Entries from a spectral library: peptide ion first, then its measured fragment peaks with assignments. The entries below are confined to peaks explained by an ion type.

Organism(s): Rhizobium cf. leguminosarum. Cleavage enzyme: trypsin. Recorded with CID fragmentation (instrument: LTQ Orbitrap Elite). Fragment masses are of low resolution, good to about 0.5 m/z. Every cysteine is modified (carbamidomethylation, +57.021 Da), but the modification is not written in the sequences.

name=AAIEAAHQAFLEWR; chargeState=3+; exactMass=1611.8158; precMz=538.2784
# m/e|abundance|label
256.00|56|b3
361.02|124|y2
432.09|166|b9^2+
437.99|135|b5-18
456.16|40|b5
490.16|201|y3
490.92|1000|y12^3+
505.65|169|b10^2+
562.15|71|b11^2+
579.17|190|y9^2+
603.19|352|y4
604.17|59|y4 isotope
614.80|295|y10^2+
618.20|84|b12-17^2+ or b12-18^2+
679.27|863|y11^2+
736.20|627|y12^2+
750.23|206|y5
751.25|72|y5 isotope
792.22|39|b8
863.34|79|b9
1010.46|83|b10
END
ID confidence: 0.99